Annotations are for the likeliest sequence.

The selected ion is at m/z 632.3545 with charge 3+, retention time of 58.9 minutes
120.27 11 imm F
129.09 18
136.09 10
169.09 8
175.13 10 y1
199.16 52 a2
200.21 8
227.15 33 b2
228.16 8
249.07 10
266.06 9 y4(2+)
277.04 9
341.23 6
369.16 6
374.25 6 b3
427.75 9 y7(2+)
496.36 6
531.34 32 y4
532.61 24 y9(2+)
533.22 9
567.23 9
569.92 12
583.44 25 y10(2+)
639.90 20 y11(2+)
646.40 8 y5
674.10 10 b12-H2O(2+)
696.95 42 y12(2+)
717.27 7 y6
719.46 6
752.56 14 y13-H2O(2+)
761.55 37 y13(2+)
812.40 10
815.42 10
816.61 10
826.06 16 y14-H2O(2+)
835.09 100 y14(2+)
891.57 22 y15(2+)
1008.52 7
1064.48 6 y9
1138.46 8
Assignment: ILFENLTPLHAN(+0.98)SRLR (0.99)
Modified residues: deamidation on N12
Precursor mass error: -0.4 ppm

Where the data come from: The proteins had been digested by trypsin. Instrument: Orbitrap Fusion, HCD. Fragment m/z values are accurate only to about 0.5.